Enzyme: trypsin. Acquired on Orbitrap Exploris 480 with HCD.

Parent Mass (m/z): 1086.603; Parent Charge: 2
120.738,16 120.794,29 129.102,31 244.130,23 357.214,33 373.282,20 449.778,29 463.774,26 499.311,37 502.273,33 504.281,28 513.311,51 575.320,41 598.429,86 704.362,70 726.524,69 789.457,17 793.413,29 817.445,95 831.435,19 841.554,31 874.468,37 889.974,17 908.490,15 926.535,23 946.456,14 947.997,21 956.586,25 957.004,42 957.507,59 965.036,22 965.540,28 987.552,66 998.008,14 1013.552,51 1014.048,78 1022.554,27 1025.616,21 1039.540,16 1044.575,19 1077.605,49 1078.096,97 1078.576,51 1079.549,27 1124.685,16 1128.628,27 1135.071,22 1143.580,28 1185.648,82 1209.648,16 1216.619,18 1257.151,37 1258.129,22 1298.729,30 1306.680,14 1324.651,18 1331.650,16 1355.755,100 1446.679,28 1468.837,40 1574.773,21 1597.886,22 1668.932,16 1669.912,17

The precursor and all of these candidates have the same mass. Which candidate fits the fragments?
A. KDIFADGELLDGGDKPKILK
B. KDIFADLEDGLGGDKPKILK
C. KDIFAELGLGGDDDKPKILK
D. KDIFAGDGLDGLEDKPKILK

KDIFAELGLGGDDDKPKILK, option C.

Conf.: 99%
Ion assignments: 129.102 [y1-H2O], 244.130 [b2], 357.214 [b3], 373.282 [y3], 504.281 [b4], 575.320 [b5], 598.429 [y5], 704.362 [b6], 726.524 [y6], 789.457 [a7], 817.445 [b7], 841.554 [y7], 874.468 [b8], 908.490 [y17++], 947.997 [b18-H2O++], 956.586 [y8], 957.004 [b18++], 957.507 [b18++ M+1], 965.036 [y18++], 965.540 [y18++ M+1], 987.552 [b9], 1013.552 [b19++], 1014.048 [y19-NH3++], 1022.554 [y19++], 1044.575 [b10], 1077.605 [precursor-H2O++], 1078.096 [precursor-NH3++], 1128.628 [y10], 1185.648 [y11], 1216.619 [b12], 1298.729 [y12], 1331.650 [b13], 1355.755 [y13], 1446.679 [b14], 1468.837 [y14], 1574.773 [b15], 1597.886 [y15], 1668.932 [y16]